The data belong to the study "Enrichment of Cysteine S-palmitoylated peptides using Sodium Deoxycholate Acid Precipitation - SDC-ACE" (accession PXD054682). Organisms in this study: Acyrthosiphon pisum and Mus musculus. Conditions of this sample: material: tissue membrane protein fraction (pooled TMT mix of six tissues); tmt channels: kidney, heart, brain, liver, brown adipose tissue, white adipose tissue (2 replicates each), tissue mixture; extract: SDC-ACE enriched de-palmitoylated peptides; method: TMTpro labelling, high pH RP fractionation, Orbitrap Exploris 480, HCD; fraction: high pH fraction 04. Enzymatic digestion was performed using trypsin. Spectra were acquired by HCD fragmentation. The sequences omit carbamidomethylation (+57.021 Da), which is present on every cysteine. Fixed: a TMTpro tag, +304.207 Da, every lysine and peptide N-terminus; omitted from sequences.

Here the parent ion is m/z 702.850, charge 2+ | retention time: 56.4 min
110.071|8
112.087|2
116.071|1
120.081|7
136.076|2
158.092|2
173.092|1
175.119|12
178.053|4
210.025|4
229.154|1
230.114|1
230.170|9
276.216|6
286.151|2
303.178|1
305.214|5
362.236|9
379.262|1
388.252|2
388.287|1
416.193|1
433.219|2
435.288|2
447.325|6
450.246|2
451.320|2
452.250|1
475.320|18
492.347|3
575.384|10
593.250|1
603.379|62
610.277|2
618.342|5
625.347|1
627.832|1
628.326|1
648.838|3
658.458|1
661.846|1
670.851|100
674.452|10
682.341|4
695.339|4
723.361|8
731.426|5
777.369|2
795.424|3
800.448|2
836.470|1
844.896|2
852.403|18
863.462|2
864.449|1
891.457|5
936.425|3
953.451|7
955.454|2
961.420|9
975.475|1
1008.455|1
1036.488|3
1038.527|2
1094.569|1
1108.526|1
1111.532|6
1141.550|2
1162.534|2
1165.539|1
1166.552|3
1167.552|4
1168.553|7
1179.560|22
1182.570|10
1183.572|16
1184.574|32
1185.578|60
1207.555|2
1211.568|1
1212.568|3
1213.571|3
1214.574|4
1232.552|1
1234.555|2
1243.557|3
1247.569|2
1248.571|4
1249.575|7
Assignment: M(ox)TELCFQR (90%)
Modifications: oxidation on M1
Bond coverage: 7 of 7
Neutral mass: 1403.685 Da
Order taken from the database: none
What each peak is: y1 175.119; y2 303.178; y3 450.246; y4 610.277; y5 723.361; y6 852.403; y7 953.451; b1 452.250; b3 682.341; b4 795.424; b5 955.454; y1-NH3 158.092; y2-NH3 286.151; y3-NH3 433.219; y4-NH3 593.250; y7-NH3 936.425; b3-CH4SO 618.342; b4-CH4SO 731.426; b5-CH4SO 891.457; b6-CH4SO 1038.527; b7-H2O 1212.568; precursor-CH4SO^2 670.851; imm R-NH3 112.087; imm F 120.081; whole tag 305.214; b7-H2O 13C 1213.571; b7-H2O 13C2 1214.574